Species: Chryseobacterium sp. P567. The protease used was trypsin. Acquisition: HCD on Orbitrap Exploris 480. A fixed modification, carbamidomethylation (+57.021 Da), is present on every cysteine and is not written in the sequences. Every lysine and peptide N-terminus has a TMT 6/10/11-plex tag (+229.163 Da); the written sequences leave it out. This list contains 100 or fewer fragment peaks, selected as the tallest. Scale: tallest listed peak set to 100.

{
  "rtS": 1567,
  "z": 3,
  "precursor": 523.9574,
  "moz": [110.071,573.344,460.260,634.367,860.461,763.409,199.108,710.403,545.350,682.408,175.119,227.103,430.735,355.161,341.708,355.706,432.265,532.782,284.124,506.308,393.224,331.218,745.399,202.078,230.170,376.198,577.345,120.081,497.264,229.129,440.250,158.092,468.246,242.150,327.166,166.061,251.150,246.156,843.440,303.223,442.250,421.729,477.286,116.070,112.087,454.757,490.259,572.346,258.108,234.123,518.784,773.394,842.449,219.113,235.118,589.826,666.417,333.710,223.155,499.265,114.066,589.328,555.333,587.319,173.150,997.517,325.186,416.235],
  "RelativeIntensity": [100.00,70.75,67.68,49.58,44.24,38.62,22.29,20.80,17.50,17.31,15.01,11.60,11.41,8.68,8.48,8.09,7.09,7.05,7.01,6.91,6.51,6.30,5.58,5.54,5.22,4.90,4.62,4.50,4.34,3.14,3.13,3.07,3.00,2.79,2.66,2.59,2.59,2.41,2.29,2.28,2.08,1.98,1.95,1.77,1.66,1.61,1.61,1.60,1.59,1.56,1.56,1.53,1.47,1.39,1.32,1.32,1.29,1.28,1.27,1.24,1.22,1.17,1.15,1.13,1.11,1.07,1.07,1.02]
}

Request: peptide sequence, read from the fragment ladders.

The neutral mass calculated from the precursor m/z 523.9574 and charge 3+ is 1568.850 Da.

Here is the y series, read from the C-terminus and starting from water plus a proton (19.018):
y1 175.119: +156.101 = R
y2 246.156: +71.037 = A
y3 393.224: +147.068 = F
y4 506.308: +113.084 = L/I
y5 577.345: +71.037 = A
y6 634.367: +57.022 = G
y7 763.409: +129.042 = E
y8 860.461: +97.052 = P
y9 997.517: +137.056 = H
Step from the last y ion to MH+: 572.34 = residues left unassigned

Reading the b ions from the N-terminus, with a proton (1.007) as the start:
b1 331.218: +330.211 = T with the terminal +229.16
b2 460.260: +129.042 = E
b3 573.344: +113.084 = L/I
b4 710.403: +137.059 = H

The peptide matched here is TELHPEGAIFAR; its mass is calculated as 1568.851 Da. The ladders do not distinguish L from I.

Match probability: 0.99
Annotation: y1 at 175.119, y2 at 246.156, y3 at 393.224, y4 at 506.308, y5 at 577.345, y6 at 634.367, y7 at 763.409, y8 at 860.461, y8^2+ at 430.735, y9 at 997.517, y9^2+ at 499.265, b1 at 331.218, b2 at 460.260, b3 at 573.344, b4 at 710.403, b4^2+ at 355.706, b7^2+ at 497.264, b8^2+ at 532.782, b9^2+ at 589.328, y1-NH3 at 158.092, y2-NH3 at 229.129, y3-NH3 at 376.198, y7-H2O at 745.399, y8-H2O at 842.449, y8-NH3 at 843.440, y8-H2O^2+ at 421.729, y9-H2O^2+ at 490.259, b2-H2O at 442.250, b3-H2O at 555.333, a1 at 303.223, a2 at 432.265, a3 at 545.350, a4 at 682.408, internal-PE-CO at 199.108, internal-FA at 219.113, internal-LH-CO at 223.155, internal-PE at 227.103, internal-HP at 235.118, internal-GAI at 242.150, internal-LH at 251.150, internal-EGA at 258.108, internal-PEG at 284.124, internal-PEGA at 355.161, internal-PEGAI at 468.246, H immonium at 110.071, R-NH3 immonium at 112.087, F immonium at 120.081, tag ion at 230.170, b9^2+ M+1 at 589.826